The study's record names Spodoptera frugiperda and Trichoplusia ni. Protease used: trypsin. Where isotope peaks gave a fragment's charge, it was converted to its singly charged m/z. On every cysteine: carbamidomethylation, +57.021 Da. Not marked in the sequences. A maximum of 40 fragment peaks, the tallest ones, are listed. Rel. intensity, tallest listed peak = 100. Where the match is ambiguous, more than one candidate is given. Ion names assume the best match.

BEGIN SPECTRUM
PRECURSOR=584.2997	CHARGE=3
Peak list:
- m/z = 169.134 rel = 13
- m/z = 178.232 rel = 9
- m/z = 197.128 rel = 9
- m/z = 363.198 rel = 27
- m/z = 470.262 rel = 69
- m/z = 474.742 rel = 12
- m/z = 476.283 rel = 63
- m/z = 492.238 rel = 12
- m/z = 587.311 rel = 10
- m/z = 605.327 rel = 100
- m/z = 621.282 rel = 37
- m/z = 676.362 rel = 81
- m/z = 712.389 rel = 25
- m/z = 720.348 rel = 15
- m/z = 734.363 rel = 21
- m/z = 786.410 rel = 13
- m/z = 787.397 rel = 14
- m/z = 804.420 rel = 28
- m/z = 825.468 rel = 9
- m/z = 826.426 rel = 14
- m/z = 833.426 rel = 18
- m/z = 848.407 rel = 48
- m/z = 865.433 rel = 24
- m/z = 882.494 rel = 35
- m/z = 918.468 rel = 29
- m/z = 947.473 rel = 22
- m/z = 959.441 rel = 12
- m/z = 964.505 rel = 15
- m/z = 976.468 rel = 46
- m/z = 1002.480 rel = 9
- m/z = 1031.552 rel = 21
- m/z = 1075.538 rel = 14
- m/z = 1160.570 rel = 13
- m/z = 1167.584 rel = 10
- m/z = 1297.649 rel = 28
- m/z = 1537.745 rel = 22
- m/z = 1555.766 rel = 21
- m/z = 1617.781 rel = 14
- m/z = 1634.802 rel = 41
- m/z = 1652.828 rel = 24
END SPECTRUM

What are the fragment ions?
169.134,a_2
197.128,b_2
363.198,y_3
476.283,y_4
492.238,internal PWAH
587.311,y_5-H2O
605.327,y_5
621.282,internal PWAHE
676.362,y_6
720.348,b_6
734.363,internal PWAHEL
786.410,y_7-H2O
787.397,y_7-NH3
804.420,y_7
826.426,y_14²⁺
833.426,b_7
918.468,y_8
947.473,b_8
1031.552,y_9
1075.538,b_9
1297.649,y_11
1537.745,y_13-NH3
1634.802,y_14-NH3

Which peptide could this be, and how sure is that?
  VPWAHELNQAELTSR (confidence 0.99)